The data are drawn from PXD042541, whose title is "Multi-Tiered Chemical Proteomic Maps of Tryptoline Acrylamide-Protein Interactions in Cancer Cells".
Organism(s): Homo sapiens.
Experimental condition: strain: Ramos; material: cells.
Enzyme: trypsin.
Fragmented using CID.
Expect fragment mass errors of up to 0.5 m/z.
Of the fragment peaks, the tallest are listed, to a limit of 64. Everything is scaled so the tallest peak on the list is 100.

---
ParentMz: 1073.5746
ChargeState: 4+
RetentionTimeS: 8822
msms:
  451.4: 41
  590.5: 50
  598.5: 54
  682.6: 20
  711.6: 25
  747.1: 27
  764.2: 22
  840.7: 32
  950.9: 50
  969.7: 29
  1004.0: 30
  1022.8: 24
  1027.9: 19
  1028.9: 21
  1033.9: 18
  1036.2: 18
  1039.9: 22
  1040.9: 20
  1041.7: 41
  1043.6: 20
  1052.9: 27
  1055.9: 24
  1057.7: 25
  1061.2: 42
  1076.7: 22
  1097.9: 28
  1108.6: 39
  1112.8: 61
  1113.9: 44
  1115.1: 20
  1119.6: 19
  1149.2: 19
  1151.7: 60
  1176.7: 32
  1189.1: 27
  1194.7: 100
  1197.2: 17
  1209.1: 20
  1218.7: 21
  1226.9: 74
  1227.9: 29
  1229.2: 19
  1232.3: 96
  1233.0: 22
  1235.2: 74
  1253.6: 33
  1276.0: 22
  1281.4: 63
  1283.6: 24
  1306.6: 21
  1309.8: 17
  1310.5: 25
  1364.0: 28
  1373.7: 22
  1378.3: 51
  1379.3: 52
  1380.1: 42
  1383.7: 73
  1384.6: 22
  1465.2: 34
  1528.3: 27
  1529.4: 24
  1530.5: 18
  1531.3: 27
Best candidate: [TMTpro]-AVN[Deamidated]GAENDPFVRPNLPQLLTLAEYHEQEEIFK[TMTpro], medium, 80%; [TMTpro]-AVNGAEN[Deamidated]DPFVRPNLPQLLTLAEYHEQEEIFK[TMTpro], very low, 5%; anything else, very low, 15%
Positional isomers that this scan does not fully resolve.
Protein: Serine/threonine-protein kinase tousled-like 1 (TLK1, Q9UKI8)
Position in protein: 373-404
Observed mass: 4290.269 Da
Fragment ions under the best match: 451.4 y1, 590.5 b3, 598.5 y2, 682.6 y8^2, 711.6 y3, 764.2 y9^2, 840.7 y4, 950.9 b15^2, 969.7 y5, 1022.8 b25^3, 1027.9 y14^2, 1076.7 b8, 1097.9 y6, 1108.6 b27^3, 1119.6 b18^2, 1149.2 y26^3, 1151.7 b28^3, 1194.7 b29^3, 1226.9 y7 or b20^2, 1232.3 b30^3, 1253.6 y18^2, 1281.4 b31^3, 1283.6 b21^2, 1310.5 y19^2, 1383.7 b23^2, 1465.2 b24^2